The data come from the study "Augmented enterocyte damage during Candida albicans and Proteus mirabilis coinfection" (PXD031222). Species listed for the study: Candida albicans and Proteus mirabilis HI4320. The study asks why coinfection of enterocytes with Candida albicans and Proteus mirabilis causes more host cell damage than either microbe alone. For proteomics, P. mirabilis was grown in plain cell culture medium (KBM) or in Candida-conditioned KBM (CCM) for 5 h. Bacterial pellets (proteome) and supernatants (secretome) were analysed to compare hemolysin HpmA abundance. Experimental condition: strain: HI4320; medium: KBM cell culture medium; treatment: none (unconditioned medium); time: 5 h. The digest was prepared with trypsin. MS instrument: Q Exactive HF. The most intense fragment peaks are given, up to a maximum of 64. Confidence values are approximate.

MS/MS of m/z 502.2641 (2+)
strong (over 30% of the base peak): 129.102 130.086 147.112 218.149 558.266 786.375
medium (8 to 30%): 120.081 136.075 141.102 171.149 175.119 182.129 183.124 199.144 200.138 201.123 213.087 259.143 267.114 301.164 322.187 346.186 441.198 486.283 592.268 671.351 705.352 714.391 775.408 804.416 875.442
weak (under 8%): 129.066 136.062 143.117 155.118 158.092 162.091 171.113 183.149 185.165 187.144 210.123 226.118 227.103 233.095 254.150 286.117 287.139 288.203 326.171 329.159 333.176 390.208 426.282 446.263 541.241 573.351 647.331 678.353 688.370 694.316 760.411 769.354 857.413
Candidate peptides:
1) [+26.0157]-RYPDLDAK	90%
Mods: an acetaldehyde adduct on the N-terminus | Matched intensity: 60% | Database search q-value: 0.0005 | Protein: Aspartate--ammonia ligase (asnA, B4F0D5) | Location: 176-183 | Organism: Proteus mirabilis | Neutral mass: 1002.514 Da | Order not fixed by the main ion series: P3-D4
What each peak is:
- 129.102: y(1)-H2O
- 786.375: b(6)
- 558.266: b(4)
- 218.149: y(2)
- 147.112: y(1)
- 130.086: y(1)-NH3
- 441.198: internal PDLD
- 201.123: y(2)-NH3
- 671.351: b(5)
- 183.124: b(1)
- 200.138: y(2)-H2O
- 213.087: internal PD
- 136.075: immonium Y
- 346.186: b(2)
- 541.241: b(4)-NH3
- 329.159: b(2)-NH3
- 446.263: y(4)
- 326.171: internal PDL
- 333.176: y(3)
- 769.354: b(6)-NH3
- 857.413: b(7)